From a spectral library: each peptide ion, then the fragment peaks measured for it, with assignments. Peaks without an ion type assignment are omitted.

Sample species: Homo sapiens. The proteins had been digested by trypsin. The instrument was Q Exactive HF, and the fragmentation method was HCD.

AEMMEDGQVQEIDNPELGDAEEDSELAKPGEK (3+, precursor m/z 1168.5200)
129.102 8 y1-H2O
155.081 5 int. PG
173.092 13 a2
201.087 53 b2
227.102 13 int. PE
235.093 7 int. MM-CO
258.109 5 int. QE
261.090 12 int. EM
263.088 8 int. MM
284.124 7 int. PGE
301.114 6 int. DGQ
332.127 49 b3
376.117 7 int. MED
392.130 9 int. EMM
412.219 5 y4-H2O
430.229 100 y4
463.169 7 b4
507.157 10 int. MMED
512.237 7 int. PELGD
558.324 24 y5
592.208 6 b5
629.361 15 y6
701.840 6 y13 2+
707.235 7 b6
742.445 10 y7
787.862 11 y15 2+
844.404 7 y16 2+
892.315 10 b8
957.456 25 y18 2+
958.523 10 y9
991.383 11 b9
1014.475 13 y19 2+
1071.985 6 y20 2+
1072.488 11 y20 2+ isotope
1073.552 8 y10
1128.536 10 y21 2+
1193.038 6 y22 2+
1202.589 11 y11
1257.079 6 y23 2+
1257.581 13 y23 2+ isotope
1306.617 12 y24 2+
1331.635 8 y12
1402.671 15 y13
1517.703 5 y14
1518.696 5 y14 isotope
1574.719 27 y15
1687.797 9 y16
1913.895 13 y18
Estimated probability: 99%

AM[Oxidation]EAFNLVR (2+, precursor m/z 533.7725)
120.081 58 immonium F
155.081 30 b2-CH4SO
175.119 51 y1
219.080 26 b2
274.187 8 y2
284.124 13 b3-CH4SO
348.122 13 b3
498.254 24 y8 2+
501.316 17 y4
501.771 20 p-CH4SO 2+
648.383 37 y5
719.419 46 y6
830.453 9 y7-H2O
848.462 100 y7
Estimated probability: 99%

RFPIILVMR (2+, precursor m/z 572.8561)
120.081 84 immonium F
157.108 38 y1-H2O
158.093 14 y1-NH3
175.119 100 y1
276.182 10 a2
287.150 10 b2-NH3
289.133 21 y2-NH3
304.178 11 b2
421.270 9 y7 2+
514.314 8 b4
564.341 73 p-NH3 2+
627.397 16 b5
631.398 11 y5
740.482 22 b6
811.552 11 a7
839.549 27 b7
841.532 57 y7
942.593 17 a8
970.589 17 b8
988.601 38 y8
Estimated probability: 99%

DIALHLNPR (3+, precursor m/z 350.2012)
175.119 15 y1
201.123 100 a2
229.118 8 b2
250.154 8 y4 2+
255.145 7 y2-NH3
272.172 10 y2
318.682 73 y5 2+
322.188 11 int. ALH
375.224 6 y6 2+
386.215 20 y3
410.741 11 y7 2+
499.299 58 y4
636.358 26 y5
Estimated probability: 98%

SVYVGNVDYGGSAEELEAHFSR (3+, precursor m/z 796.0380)
120.081 46 immonium F
136.076 100 immonium Y
159.113 51 a2
172.072 15 int. GN
175.119 22 y1
187.108 31 b2
235.144 33 int. VY-CO
262.152 13 y2
263.139 12 int. VY
271.140 10 int. VGN
350.171 35 b3
386.164 11 int. GNVD
409.220 17 y3
546.278 16 y4
617.316 23 y5
695.324 15 y13 2+
746.360 17 y6
776.854 18 y14 2+
834.370 20 y15 2+
859.439 14 y7
969.433 22 y18 2+
988.487 13 y8
1117.527 17 y9
1188.568 10 y10
1275.599 10 y11
1332.625 11 y12
1389.640 30 y13
1667.722 9 y15
Estimated probability: 99%